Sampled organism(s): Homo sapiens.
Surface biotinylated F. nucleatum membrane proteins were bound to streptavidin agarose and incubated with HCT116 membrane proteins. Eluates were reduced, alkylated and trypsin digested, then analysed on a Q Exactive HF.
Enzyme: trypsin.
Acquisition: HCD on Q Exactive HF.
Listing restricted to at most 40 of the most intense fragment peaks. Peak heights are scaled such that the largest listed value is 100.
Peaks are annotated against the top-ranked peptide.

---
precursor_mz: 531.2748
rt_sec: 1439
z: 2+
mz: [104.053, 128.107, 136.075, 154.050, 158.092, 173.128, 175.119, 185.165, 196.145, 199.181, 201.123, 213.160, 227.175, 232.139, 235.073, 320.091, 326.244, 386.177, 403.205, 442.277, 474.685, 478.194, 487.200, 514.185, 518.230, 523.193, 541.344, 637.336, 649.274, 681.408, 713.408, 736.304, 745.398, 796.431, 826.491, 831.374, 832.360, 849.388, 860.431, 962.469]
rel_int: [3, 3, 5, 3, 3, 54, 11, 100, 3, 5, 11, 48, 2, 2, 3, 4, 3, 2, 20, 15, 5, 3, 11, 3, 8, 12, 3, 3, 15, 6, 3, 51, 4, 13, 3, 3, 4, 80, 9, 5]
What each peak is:
175.119	y_1 +R
403.205	y_3 +NN
518.230	y_4 +D
649.274	y_5 +M
736.304	y_6 +S
849.388	y_7 +L
962.469	y_8 +I
213.160	b_2 +VI
326.244	b_3 +L
158.092	y_1-NH3
386.177	y_3-NH3
831.374	y_7-H2O
832.360	y_7-NH3
185.165	a_2
173.128	LS-CO internal
199.181	IL-CO internal
201.123	LS internal
227.175	IL internal
104.053	immonium M
Candidate: VILSMDNNR (confidence 99%)
Elemental formula: C43H76N14O15S; Calculated mass: 1060.5335 Da; Precursor error: +1.4 ppm; Backbone bonds with an ion: 7 of 8; Peptide ends: one end was not made by the enzyme